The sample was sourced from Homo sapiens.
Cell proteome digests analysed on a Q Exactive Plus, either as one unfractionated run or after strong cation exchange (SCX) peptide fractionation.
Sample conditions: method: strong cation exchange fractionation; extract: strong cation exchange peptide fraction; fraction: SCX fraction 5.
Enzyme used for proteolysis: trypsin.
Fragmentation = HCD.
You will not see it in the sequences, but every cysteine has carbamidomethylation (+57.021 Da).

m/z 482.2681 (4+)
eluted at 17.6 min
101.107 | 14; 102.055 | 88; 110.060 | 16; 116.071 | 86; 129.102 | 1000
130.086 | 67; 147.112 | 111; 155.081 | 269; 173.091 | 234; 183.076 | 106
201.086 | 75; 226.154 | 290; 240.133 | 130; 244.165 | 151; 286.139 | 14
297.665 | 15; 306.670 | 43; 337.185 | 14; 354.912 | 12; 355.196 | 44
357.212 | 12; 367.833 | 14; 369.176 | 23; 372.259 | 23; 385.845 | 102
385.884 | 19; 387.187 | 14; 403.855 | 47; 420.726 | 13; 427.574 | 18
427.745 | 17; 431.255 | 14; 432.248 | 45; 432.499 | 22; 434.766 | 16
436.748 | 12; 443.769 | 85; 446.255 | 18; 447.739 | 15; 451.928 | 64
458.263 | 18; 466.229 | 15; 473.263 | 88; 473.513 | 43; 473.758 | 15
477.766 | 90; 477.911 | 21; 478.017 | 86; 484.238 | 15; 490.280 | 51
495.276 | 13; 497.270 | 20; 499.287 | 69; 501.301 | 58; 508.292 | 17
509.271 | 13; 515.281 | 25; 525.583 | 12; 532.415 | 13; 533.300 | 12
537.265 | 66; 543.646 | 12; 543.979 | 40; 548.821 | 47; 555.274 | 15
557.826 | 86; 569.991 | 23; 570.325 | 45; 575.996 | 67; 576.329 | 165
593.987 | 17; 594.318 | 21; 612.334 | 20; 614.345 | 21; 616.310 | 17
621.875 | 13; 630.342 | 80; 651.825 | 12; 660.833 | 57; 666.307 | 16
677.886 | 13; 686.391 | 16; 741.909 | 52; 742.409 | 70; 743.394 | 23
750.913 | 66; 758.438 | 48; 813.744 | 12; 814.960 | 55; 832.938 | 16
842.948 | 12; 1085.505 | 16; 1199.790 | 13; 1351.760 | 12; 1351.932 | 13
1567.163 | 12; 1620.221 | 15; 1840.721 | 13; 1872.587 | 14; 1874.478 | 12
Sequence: EAPKEEKVEKKEEKPK (very high)
Calculated monoisotopic mass: 1925.0470 Da
Matched intensity: 67%
Backbone bonds with an ion: 14 of 15
Measured neutral mass: 1925.043 Da
Marked peaks: 129.10: y1-H2O | 226.15: y2-H2O | 173.09: a2 | 244.17: y2 | 147.11: y1 | 183.08: b2-H2O | 477.77: prec-H2O(4+) | 102.06: a1 | 478.02: prec-NH3(4+) | 557.83: y9(2+) | 443.77: y7(2+) | 630.34: y5 | 201.09: b2 | 742.41: y12-NH3(2+) | 499.29: y8-H2O(2+) | 576.00: y14(3+) | 130.09: y1-NH3 | 750.91: y12(2+) | 537.27: b5-H2O | 501.30: y4 | 814.96: y13(2+) | 741.91: y12-H2O(2+) | 758.44: y6 | 548.82: y9-H2O(2+) | 432.25: y14(4+) | 355.20: internal PKE | 306.67: y5-H2O(2+) | 515.28: internal KEEK | 369.18: internal KEE-H2O | 372.26: y3 | 432.50: y14(4+) M+1 | 594.32: b15(3+) M+1 | 612.33: y5-H2O | 508.29: y8(2+) | 593.99: b15(3+) | 666.31: b6-H2O | 832.94: b14-H2O(2+) | 686.39: y11(2+) | 434.77: y7-H2O(2+) | 484.24: internal PKEE | 555.27: b5 | 387.19: internal KEE | 337.19: internal PKE-H2O | 101.11: Imm-K | 621.88: y10(2+) | 677.89: y11-NH3(2+) | 357.21: internal EKV | 543.65: y13(3+)